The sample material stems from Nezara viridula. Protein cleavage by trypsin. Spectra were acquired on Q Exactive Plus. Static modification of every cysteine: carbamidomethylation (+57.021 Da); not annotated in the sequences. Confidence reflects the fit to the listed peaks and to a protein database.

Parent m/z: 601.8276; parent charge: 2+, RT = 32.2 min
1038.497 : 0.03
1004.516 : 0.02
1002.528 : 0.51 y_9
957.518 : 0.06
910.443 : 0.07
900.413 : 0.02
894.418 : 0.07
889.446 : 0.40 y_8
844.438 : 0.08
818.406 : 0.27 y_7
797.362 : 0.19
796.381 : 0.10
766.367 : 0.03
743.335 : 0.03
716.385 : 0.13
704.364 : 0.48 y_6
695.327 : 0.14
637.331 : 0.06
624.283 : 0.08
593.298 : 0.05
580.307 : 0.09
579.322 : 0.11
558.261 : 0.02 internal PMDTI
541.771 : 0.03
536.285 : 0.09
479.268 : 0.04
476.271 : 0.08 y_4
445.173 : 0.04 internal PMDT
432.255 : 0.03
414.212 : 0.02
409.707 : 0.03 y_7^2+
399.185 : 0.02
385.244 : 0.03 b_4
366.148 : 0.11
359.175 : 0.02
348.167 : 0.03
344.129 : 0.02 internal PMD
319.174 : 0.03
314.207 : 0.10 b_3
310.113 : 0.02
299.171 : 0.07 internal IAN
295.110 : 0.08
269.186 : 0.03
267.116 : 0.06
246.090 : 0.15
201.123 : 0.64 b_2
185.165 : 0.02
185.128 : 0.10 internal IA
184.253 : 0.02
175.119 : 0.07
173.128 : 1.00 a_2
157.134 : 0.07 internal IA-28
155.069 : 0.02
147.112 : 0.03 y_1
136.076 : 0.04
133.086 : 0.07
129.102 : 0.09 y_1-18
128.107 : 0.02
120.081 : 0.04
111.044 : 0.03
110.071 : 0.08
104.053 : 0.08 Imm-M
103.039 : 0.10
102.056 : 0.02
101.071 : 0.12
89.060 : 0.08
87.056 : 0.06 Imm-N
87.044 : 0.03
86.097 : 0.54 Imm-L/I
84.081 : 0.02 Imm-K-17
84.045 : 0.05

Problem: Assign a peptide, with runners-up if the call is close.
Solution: {"TVIANPMDTIK": "99%"}
Looks chimeric with: HWSVNAAQICTYTPR (3+), giving y_1 175.119, y_4 536.285, b_5 624.283, y_5 637.331, b_6 695.327, b_7 766.367, y_6 797.362, b_8 894.418, y_7 910.443, y_8 1038.497